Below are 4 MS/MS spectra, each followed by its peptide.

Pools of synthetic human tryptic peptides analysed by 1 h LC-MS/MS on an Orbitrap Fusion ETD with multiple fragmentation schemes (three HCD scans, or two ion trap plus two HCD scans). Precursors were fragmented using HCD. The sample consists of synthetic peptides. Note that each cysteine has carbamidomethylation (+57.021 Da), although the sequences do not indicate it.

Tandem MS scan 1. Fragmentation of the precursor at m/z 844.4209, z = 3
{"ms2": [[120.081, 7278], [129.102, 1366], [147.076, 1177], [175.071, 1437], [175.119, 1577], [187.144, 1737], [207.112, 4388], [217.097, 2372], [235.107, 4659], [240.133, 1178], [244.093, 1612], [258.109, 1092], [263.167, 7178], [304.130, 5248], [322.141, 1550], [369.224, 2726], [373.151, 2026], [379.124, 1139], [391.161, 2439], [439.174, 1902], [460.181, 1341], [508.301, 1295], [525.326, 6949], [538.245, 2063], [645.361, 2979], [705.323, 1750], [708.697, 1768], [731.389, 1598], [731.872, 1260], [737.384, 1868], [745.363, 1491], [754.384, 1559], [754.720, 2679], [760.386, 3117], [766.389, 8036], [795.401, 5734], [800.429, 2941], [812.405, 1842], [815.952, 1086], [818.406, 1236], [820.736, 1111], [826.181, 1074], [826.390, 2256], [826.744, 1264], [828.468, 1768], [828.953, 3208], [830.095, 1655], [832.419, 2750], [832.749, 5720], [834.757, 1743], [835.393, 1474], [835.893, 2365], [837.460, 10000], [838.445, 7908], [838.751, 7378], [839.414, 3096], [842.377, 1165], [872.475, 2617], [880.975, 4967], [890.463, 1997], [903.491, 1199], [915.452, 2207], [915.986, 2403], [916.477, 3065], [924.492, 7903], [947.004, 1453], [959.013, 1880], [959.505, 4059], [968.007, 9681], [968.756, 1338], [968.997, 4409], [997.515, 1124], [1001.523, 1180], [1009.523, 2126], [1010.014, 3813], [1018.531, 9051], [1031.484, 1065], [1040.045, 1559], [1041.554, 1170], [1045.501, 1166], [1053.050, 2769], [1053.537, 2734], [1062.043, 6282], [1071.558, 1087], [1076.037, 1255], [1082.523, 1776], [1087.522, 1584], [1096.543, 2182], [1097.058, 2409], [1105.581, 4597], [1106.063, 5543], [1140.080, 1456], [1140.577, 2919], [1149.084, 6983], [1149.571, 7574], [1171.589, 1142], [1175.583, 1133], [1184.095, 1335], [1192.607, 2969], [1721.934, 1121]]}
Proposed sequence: FSSSSTSSSPSSLPRTPTPDRPPR, 99%
Assignments: 175.12 [y1]; 369.22 [y3]; 525.33 [y4]; 263.17 [y4++]; 838.45 [y7]; 645.36 [y11++]; 837.46 [y15++]; 880.98 [y16++]; 924.49 [y17++]; 968.01 [y18++]; 1018.53 [y19++]; 1062.04 [y20++]; 1105.58 [y21++]; 1149.08 [y22++]; 766.39 [y22+++]; 1192.61 [y23++]; 795.40 [y23+++]; 235.11 [b2]; 322.14 [b3]; 508.30 [y4-NH3]; 828.47 [y15-H2O++]; 828.95 [y15-NH3++]; 872.48 [y16-NH3++]; 915.99 [y17-NH3++]; 959.01 [y18-H2O++]; 959.51 [y18-NH3++]; 1009.52 [y19-H2O++]; 1010.01 [y19-NH3++]; 1053.05 [y20-H2O++]; 1053.54 [y20-NH3++]; 1096.54 [y21-H2O++]; 1097.06 [y21-NH3++]; 1140.08 [y22-H2O++]; 1140.58 [y22-NH3++]; 1184.10 [y23-NH3++]; 217.10 [b2-H2O]; 304.13 [b3-H2O]; 391.16 [b4-H2O]; 207.11 [a2]; 838.75 [precursor-NH3+++]; 147.08 [internal-SS-CO]; 175.07 [internal-SS]; 120.08 [Imm-F]

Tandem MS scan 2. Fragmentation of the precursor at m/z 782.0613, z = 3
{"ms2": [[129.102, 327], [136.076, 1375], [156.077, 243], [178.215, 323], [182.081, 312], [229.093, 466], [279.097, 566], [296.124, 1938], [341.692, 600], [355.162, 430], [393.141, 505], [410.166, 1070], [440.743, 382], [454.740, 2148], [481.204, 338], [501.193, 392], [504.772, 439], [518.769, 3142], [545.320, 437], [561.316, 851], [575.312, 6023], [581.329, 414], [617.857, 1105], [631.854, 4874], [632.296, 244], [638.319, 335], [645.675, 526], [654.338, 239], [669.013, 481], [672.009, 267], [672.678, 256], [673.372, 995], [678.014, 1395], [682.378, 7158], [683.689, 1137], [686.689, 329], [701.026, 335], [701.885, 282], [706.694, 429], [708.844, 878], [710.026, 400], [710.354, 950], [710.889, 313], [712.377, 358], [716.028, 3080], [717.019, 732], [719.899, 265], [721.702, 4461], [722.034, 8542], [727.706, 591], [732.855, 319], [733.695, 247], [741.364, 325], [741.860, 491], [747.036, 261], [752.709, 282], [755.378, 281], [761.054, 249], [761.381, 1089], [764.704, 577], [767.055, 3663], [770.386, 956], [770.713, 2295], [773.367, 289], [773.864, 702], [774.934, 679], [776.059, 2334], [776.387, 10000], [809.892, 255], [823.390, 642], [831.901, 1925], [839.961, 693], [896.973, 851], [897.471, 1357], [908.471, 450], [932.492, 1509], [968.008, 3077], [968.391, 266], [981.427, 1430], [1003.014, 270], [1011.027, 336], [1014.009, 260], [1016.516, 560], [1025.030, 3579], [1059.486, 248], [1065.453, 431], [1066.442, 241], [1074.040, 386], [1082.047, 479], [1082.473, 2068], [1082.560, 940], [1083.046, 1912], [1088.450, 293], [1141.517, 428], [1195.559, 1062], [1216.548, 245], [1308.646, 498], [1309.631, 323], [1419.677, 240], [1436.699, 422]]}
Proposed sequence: RQIFHPEQLITGKEDAANNY, 99%
Assignments: 182.08 [y1]; 296.12 [y2]; 410.17 [y3]; 481.20 [y4]; 981.43 [y9]; 1082.47 [y10]; 1195.56 [y11]; 1308.65 [y12]; 1436.70 [y13]; 831.90 [y15++]; 545.32 [b4]; 682.38 [b5]; 341.69 [b5++]; 908.47 [b7]; 454.74 [b7++]; 518.77 [b8++]; 575.31 [b9++]; 631.85 [b10++]; 710.89 [b12++]; 774.93 [b13++]; 896.97 [b15++]; 932.49 [b16++]; 968.01 [b17++]; 1025.03 [b18++]; 1082.05 [b19++]; 279.10 [y2-NH3]; 393.14 [y3-NH3]; 1065.45 [y10-NH3]; 1419.68 [y13-NH3]; 823.39 [y15-NH3++]; 673.37 [b11-H2O++]; 701.89 [b12-H2O++]; 1016.52 [b18-NH3++]; 776.06 [precursor-H2O+++]; 776.39 [precursor-NH3+++]; 229.09 [internal-NN]; 355.16 [internal-PEQ]; 581.33 [internal-PEQLI]; 136.08 [Imm-Y]; 897.47 [b15++ isotope]

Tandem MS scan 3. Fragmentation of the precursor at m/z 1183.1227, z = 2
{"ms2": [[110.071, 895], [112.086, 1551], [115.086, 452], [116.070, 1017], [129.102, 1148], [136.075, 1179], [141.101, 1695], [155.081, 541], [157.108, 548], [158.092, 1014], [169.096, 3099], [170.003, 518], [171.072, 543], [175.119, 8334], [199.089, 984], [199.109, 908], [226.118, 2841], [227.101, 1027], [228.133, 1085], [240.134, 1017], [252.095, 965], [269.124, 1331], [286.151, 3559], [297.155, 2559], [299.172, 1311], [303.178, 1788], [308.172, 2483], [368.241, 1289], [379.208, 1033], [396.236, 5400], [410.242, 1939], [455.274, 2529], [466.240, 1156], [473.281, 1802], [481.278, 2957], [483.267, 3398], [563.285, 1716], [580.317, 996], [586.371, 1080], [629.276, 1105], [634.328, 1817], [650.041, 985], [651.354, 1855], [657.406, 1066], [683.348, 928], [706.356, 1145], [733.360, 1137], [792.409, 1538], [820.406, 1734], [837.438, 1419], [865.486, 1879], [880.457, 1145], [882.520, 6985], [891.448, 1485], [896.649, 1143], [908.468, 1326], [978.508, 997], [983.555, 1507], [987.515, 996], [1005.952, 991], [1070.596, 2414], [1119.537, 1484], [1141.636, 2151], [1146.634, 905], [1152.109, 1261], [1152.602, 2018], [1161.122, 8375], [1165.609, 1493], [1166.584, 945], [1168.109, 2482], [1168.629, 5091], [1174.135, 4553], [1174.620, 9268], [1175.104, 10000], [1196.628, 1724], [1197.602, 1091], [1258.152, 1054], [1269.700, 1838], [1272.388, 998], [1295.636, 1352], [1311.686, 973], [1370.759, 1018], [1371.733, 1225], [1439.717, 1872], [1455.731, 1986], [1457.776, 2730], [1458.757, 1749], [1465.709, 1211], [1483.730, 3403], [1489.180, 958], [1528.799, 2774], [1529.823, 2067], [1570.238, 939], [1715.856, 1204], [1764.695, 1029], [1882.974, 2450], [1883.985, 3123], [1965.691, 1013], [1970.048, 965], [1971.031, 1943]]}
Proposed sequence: APARSPAWASTQASTPGAALAVQR, 99%
Assignments: 175.12 [y1]; 303.18 [y2]; 473.28 [y4]; 586.37 [y5]; 657.41 [y6]; 882.52 [y9]; 983.56 [y10]; 1070.60 [y11]; 1141.64 [y12]; 1269.70 [y13]; 1370.76 [y14]; 1457.78 [y15]; 1528.80 [y16]; 1882.97 [y19]; 1970.05 [y20]; 169.10 [b2]; 240.13 [b3]; 396.24 [b4]; 483.27 [b5]; 580.32 [b6]; 651.35 [b7]; 837.44 [b8]; 908.47 [b9]; 1295.64 [b13]; 1483.73 [b15]; 157.11 [y1-H2O]; 158.09 [y1-NH3]; 286.15 [y2-NH3]; 455.27 [y4-H2O]; 865.49 [y9-NH3]; 379.21 [b4-NH3]; 466.24 [b5-NH3]; 563.29 [b6-NH3]; 634.33 [b7-NH3]; 820.41 [b8-NH3]; 891.45 [b9-NH3]; 1465.71 [b15-H2O]; 733.36 [b15-H2O++]; 141.10 [a2]; 368.24 [a4]; 1455.73 [a15]; 1174.14 [precursor-H2O++]; 1174.62 [precursor-NH3++]; 155.08 [internal-PG]; 199.11 [internal-TP]; 226.12 [internal-PGA]; 228.13 [internal-VQ]; 297.16 [internal-PGAA]; 299.17 [internal-AVQ]; 410.24 [internal-PGAAL]; 481.28 [internal-PGAALA]; 112.09 [Imm-R-NH3]; 1883.99 [y19 isotope]

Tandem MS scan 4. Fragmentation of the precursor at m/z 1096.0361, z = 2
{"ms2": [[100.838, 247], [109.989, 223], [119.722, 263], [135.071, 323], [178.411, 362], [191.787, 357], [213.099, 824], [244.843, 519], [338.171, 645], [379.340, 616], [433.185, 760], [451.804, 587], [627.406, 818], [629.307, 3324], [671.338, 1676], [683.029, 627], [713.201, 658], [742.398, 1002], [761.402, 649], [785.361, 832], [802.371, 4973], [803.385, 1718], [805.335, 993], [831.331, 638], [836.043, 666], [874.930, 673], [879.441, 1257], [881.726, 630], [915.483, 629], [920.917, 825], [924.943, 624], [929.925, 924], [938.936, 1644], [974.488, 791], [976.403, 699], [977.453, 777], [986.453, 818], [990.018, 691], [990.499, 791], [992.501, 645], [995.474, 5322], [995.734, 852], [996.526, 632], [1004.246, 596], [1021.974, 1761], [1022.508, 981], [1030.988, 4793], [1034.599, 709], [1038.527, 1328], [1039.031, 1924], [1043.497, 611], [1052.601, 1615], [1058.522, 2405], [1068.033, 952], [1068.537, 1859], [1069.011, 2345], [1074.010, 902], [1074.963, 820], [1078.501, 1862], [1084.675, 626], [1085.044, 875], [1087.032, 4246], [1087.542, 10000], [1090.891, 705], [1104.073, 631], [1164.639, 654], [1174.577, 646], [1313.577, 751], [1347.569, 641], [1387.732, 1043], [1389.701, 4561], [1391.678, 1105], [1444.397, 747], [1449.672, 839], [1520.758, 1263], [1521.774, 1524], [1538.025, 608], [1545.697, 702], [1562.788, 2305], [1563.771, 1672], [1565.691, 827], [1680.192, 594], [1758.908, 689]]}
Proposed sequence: DKENALMPNWLHLPVGYHG, 90%
Assignments: 213.10 [y2]; 433.19 [y4]; 629.31 [y6]; 742.40 [y7]; 879.44 [y8]; 1389.70 [y12]; 1520.76 [y13]; 974.49 [y17++]; 1038.53 [y18++]; 671.34 [b6]; 802.37 [b7]; 1449.67 [b12]; 1562.79 [b13]; 1758.91 [b15]; 1058.52 [b18++]; 785.36 [b7-NH3]; 995.47 [b9-H2O]; 1087.03 [precursor-H2O++]; 1087.54 [precursor-NH3++]; 1039.03 [y18++ isotope]; 1521.77 [y13 isotope]